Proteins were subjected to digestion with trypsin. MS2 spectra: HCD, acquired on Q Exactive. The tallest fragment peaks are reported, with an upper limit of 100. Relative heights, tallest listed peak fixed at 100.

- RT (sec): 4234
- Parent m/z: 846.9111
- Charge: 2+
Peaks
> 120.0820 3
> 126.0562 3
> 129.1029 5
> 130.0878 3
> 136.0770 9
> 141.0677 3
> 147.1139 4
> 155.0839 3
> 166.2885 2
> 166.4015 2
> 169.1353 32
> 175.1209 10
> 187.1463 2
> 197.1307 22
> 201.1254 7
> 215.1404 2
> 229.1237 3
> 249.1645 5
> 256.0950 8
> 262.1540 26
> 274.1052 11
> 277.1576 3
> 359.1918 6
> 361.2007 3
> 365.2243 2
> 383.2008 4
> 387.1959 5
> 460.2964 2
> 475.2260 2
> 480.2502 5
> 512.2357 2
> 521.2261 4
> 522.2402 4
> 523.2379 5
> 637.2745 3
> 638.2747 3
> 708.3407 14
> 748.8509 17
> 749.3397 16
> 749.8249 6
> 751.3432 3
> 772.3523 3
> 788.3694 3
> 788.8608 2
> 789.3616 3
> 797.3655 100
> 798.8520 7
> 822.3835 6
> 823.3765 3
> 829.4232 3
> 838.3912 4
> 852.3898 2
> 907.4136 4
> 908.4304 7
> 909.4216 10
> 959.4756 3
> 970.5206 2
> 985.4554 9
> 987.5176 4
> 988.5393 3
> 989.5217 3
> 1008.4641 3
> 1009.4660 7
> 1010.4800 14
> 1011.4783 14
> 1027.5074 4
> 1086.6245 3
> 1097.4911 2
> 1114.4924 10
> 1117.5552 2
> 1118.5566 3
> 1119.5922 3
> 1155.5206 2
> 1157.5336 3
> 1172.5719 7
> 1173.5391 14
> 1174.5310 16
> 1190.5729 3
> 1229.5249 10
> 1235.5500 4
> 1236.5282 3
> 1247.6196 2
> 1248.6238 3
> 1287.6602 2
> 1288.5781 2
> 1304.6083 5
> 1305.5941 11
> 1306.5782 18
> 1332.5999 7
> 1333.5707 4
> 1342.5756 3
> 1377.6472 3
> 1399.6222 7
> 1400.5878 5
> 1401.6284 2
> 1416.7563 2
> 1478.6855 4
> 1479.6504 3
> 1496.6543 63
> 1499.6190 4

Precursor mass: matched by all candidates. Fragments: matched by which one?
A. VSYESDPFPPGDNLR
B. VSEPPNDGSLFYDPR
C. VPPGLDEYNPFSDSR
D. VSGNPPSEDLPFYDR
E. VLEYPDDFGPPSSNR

VPPGLDEYNPFSDSR, choice C.

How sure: very strong
Assigned peaks:
ion	m/z
y14++	797.3655
y13	1496.6543
a2	169.1353
y2	262.1540
b2	197.1307
y13++	748.8509
y6	708.3407
y10	1229.5249
y9	1114.4924
y1	175.1209
b9	985.4554
imm Y	136.0770
y12	1399.6222
y7	822.3835
int PPGLD	480.2502
int LDEY	521.2261
y13-H2O	1478.6855
int YNPF	522.2402
p-NH3++	838.3912
int PG	155.0839
y13-NH3	1479.6504
y14-H2O++	788.3694
imm F	120.0820
y14-NH3++ M+1	789.3616
y14-NH3++	788.8608
int PPGL	365.2243